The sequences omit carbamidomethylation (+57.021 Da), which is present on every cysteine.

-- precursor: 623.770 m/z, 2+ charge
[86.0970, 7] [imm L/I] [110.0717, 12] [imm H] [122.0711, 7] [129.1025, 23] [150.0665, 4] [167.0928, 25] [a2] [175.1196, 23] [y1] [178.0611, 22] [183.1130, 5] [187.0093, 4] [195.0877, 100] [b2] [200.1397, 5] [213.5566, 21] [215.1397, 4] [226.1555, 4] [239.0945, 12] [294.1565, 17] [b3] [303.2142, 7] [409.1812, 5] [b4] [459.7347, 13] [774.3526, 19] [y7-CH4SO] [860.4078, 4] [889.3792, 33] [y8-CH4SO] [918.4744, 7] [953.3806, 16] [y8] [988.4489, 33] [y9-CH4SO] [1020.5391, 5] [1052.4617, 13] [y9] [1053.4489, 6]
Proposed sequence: GHVDCGM[Oxidation]GLER 0.90
Elemental formula: C48H79N17O18S2
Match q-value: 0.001
From protein: Alanine--tRNA ligase (DPMN_169393, A0A9D4DV47)
Position in protein: 76-86

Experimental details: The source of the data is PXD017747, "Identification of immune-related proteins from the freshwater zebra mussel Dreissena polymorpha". Species of origin: Dreissena polymorpha. Digestion enzyme: trypsin. MS/MS acquired on Q Exactive HF.